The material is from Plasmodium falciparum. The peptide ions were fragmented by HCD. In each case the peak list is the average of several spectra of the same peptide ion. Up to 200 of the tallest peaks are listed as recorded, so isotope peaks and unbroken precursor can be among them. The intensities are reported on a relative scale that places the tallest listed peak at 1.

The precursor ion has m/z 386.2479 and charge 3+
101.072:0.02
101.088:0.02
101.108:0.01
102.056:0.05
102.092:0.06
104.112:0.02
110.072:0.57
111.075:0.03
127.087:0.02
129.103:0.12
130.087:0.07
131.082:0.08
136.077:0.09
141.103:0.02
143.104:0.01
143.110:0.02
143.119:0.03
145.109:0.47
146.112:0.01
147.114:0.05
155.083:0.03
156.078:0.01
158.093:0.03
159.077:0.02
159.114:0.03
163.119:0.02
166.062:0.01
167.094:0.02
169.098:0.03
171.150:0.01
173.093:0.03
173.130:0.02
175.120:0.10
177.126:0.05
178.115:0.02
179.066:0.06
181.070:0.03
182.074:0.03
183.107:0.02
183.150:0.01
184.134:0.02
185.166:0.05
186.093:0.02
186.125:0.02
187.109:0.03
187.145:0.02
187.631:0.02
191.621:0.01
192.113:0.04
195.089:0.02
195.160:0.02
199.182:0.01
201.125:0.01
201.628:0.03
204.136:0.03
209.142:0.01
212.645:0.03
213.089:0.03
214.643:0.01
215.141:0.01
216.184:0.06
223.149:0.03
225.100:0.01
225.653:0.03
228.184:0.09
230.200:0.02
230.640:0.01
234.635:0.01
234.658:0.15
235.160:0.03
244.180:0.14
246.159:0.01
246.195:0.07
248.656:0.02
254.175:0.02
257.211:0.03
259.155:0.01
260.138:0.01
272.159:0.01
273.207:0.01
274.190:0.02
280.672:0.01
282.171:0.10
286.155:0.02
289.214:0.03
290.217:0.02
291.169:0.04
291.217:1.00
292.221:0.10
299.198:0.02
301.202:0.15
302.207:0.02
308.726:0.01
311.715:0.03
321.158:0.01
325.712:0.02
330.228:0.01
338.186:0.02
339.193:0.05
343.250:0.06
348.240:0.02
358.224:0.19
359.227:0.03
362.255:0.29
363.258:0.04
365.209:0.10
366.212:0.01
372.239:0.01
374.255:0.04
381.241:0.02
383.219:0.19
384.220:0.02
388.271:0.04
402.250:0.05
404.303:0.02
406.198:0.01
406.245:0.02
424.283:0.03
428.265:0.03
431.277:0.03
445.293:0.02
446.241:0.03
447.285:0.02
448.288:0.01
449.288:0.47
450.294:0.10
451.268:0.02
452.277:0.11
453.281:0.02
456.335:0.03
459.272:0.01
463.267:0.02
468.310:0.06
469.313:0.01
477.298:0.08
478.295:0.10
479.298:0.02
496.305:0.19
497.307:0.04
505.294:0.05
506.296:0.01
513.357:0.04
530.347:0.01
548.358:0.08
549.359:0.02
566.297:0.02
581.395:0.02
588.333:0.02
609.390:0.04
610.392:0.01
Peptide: [iTRAQ4plex]-HTLIVSAK[iTRAQ4plex]
Confidence: confident
Order not fixed by the main ion series: none
Peak annotations:
110.072 → Imm-H
111.075 → Imm-H isotope
131.082 → int(SA-CO)
145.109 → tag ion
146.112 → tag ion isotope
159.077 → int(SA)
159.114 → int(VS-CO)
169.098 → int(VS-H2O)
183.107 → b2-H2O++
187.109 → int(VS)
187.145 → int(TL-CO)
192.113 → b2++
215.141 → int(TL)
248.656 → b3++
254.175 → a1
273.207 → y1-H2O
274.190 → y1-NH3
282.171 → b1
291.217 → y1
292.221 → y1 isotope
362.255 → y2
363.258 → y2 isotope
365.209 → b2-H2O
366.212 → b2-H2O isotope
383.219 → b2
384.220 → b2 isotope
431.277 → y3-H2O
449.288 → y3
450.294 → y3 isotope
468.310 → a3
469.313 → a3 isotope
478.295 → b3-H2O
479.298 → b3-H2O isotope
496.305 → b3
497.307 → b3 isotope
530.347 → y4-H2O
548.358 → y4
549.359 → y4 isotope
581.395 → a4
609.390 → b4
610.392 → b4 isotope